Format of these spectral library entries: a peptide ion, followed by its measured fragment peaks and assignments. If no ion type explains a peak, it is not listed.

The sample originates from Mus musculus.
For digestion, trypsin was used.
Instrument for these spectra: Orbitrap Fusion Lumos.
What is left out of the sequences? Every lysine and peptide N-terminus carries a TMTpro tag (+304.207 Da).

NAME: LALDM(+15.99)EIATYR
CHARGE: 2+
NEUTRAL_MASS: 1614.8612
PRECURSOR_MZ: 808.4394
835.429, 1.00 = y7-CH4SO;
418.298, 0.83 = b1;
305.214, 0.62 = intact tag;
717.444, 0.47 = b4;
175.118, 0.47 = y1;
623.350, 0.45 = y5;
1134.576, 0.42 = y10-CH4SO;
390.303, 0.35 = a1;
489.335, 0.34 = b2;
929.527, 0.24 = b6-CH4SO;
899.423, 0.22 = y7;
1063.537, 0.20 = y9-CH4SO;
510.267, 0.17 = y4;
602.418, 0.17 = b3;
950.455, 0.17 = y8-CH4SO;
338.182, 0.16 = y2;
321.153, 0.16 = y2-NH3;
136.075, 0.14 = immonium Y;
422.203, 0.12 = y3-NH3;
993.527, 0.09 = b6;
1198.582, 0.09 = y10
Assignment confidence: confident

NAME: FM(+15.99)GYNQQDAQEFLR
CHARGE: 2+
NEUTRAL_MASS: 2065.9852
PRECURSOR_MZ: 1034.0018
424.288, 1.00 = a1;
763.410, 0.91 = y6;
452.282, 0.69 = b1;
175.118, 0.52 = y1;
305.214, 0.27 = intact tag;
435.271, 0.21 = y3;
1061.507, 0.13 = b6;
1189.568, 0.12 = b7;
1240.601, 0.12 = b8-CH4SO;
878.437, 0.09 = y7;
271.176, 0.09 = y2-NH3;
692.377, 0.09 = y5;
158.092, 0.09 = y1-NH3;
535.321, 0.08 = b2-CH4SO;
592.342, 0.08 = b3-CH4SO;
1248.589, 0.07 = y10;
755.409, 0.06 = b4-CH4SO;
418.245, 0.06 = y3-NH3;
564.314, 0.06 = y4;
120.081, 0.06 = immonium F
Assignment confidence: confident

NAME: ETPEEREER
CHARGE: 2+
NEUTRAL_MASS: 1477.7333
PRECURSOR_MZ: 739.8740
175.119, 1.00 = y1;
434.257, 0.89 = b1;
304.161, 0.84 = y2;
730.867, 0.80 = precursor-H2O++;
535.304, 0.51 = b2;
761.399, 0.51 = b4;
1175.580, 0.46 = b7;
1304.625, 0.37 = b8;
1045.485, 0.36 = y8;
433.203, 0.33 = y3;
589.304, 0.33 = y4;
944.440, 0.32 = y7;
1147.589, 0.29 = a7;
890.437, 0.26 = b5;
415.193, 0.25 = y3-H2O;
1276.631, 0.24 = a8;
1028.463, 0.18 = y8-NH3;
406.262, 0.17 = a1;
927.415, 0.16 = y7-NH3;
572.279, 0.14 = y4-NH3;
523.249, 0.13 = y8++;
544.235, 0.12 = internal EERE;
507.309, 0.11 = a2;
305.214, 0.10 = intact tag;
523.775, 0.10 = b6++;
112.087, 0.09 = immonium R-NH3;
1027.473, 0.09 = y8-H2O;
733.404, 0.08 = a4;
157.108, 0.08 = y1-H2O
Assignment confidence: confident

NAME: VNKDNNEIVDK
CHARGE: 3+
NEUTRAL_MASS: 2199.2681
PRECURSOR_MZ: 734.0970
451.320, 1.00 = y1;
305.214, 0.56 = intact tag;
566.346, 0.52 = y2;
665.416, 0.47 = y3;
1422.784, 0.44 = b7;
404.283, 0.32 = b1;
1065.652, 0.27 = b4;
376.288, 0.19 = a1;
778.499, 0.18 = y4;
1394.782, 0.17 = a7;
1293.743, 0.17 = b6;
1135.626, 0.16 = y7;
1250.647, 0.14 = y8;
518.326, 0.13 = b2;
1749.958, 0.12 = b10;
768.435, 0.11 = b8++;
809.463, 0.10 = b9-NH3++;
590.354, 0.09 = b5++;
899.005, 0.08 = y10++
Assignment confidence: confident

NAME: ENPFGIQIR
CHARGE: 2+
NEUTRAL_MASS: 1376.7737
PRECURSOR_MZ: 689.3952
944.530, 1.00 = y8;
830.487, 0.85 = y7;
548.300, 0.77 = b2;
175.119, 0.76 = y1;
849.441, 0.73 = b5;
434.257, 0.51 = b1;
962.525, 0.31 = b6;
792.420, 0.25 = b4;
305.214, 0.24 = intact tag;
927.506, 0.21 = y8-NH3;
586.367, 0.20 = y5;
543.293, 0.17 = internal PFGIQ;
288.203, 0.16 = y2;
158.092, 0.16 = y1-NH3;
1090.583, 0.15 = b7;
813.459, 0.15 = y7-NH3;
406.262, 0.14 = a1;
520.305, 0.14 = a2;
302.150, 0.13 = internal PFG;
271.177, 0.13 = y2-NH3;
645.352, 0.13 = b3;
416.262, 0.13 = y3;
399.235, 0.11 = y3-NH3;
764.427, 0.10 = a4;
733.436, 0.09 = y6;
934.530, 0.09 = a6;
299.171, 0.09 = internal GIQ;
415.234, 0.08 = internal PFGI;
120.081, 0.07 = immonium F;
656.377, 0.06 = internal PFGIQI;
242.150, 0.06 = internal IQ;
214.155, 0.05 = internal IQ-CO
Assignment confidence: confident

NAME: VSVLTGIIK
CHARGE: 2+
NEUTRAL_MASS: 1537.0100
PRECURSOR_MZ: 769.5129
451.320, 1.00 = y1;
404.283, 0.73 = b1;
564.405, 0.62 = y2;
703.469, 0.56 = b4;
590.384, 0.50 = b3;
305.214, 0.49 = intact tag;
974.620, 0.48 = b7;
491.316, 0.40 = b2;
376.288, 0.36 = a1;
835.558, 0.36 = y5;
734.510, 0.35 = y4;
1134.744, 0.30 = y8;
804.516, 0.28 = b5;
948.644, 0.27 = y6;
1087.702, 0.26 = b8;
562.388, 0.17 = a3;
572.371, 0.14 = b3-H2O;
946.626, 0.12 = a7;
843.528, 0.08 = b6-H2O;
473.308, 0.08 = b2-H2O
Assignment confidence: confident